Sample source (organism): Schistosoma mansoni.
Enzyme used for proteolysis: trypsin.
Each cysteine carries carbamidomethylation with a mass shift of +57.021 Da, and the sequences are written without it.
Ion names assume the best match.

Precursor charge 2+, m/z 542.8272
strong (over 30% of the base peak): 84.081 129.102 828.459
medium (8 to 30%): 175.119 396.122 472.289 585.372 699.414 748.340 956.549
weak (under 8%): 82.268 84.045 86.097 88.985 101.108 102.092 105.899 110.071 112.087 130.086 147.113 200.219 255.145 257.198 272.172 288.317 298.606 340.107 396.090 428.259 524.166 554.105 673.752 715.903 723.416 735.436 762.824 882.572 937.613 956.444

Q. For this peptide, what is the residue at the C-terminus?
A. Arginine, symbol R.

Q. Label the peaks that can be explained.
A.
mz,ion
175.119,y(1)
272.172,y(2)
472.289,y(4)
585.372,y(5)
699.414,y(6)
828.459,y(7)
956.549,y(8)
257.198,b(2)
255.145,y(2)-NH3
101.108,a(1)
84.045,immonium E-H2O
84.081,immonium K-NH3
86.097,immonium L/I
112.087,immonium R-NH3

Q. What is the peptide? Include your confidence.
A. KKENLTVPR (prob. 99%)

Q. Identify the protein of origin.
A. Fer-1-related (A0A5K4EP01), residues 1136 to 1144; the same sequence is also encoded elsewhere (other genes: 4).